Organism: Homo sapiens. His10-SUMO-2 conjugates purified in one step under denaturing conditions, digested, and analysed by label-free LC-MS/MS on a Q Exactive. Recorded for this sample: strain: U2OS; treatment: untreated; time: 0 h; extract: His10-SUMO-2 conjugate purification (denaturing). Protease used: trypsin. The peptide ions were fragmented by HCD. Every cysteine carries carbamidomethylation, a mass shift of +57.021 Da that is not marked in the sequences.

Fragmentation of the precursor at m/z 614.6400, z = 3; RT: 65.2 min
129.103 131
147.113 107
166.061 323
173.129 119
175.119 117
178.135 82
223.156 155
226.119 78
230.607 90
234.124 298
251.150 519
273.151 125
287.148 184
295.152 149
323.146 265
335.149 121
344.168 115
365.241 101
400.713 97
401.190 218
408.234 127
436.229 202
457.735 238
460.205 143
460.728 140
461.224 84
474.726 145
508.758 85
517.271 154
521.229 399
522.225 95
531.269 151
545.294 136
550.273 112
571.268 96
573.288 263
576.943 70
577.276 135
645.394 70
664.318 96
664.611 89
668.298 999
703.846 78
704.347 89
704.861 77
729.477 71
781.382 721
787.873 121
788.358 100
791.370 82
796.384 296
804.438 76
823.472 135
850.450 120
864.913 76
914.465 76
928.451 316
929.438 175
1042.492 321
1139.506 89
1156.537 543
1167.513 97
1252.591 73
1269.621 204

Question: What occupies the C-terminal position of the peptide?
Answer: Arginine [R].

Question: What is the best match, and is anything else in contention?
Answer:
1) IHGGAHLNNFLFWCR, almost certain, 99%

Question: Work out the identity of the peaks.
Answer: 175.119 [y1], 223.156 [a2], 251.150 [b2], 287.148 [b6²⁺], 323.146 [int HGGA], 335.149 [y2], 400.713 [b8²⁺], 408.234 [a5], 436.229 [b5], 457.735 [b9²⁺], 521.229 [y3], 531.269 [b10²⁺], 545.294 [a6], 573.288 [b6], 576.943 [y14³⁺], 577.276 [y14³⁺ iso1], 668.298 [y4], 703.846 [y10²⁺], 704.347 [y10²⁺ iso1], 781.382 [y5], 787.873 [y13-NH3²⁺], 796.384 [y13²⁺], 864.913 [y14²⁺], 914.465 [b9], 928.451 [y6], 1042.492 [y7], 1139.506 [y8-NH3], 1156.537 [y8], 1252.591 [y9-NH3], 1269.621 [y9]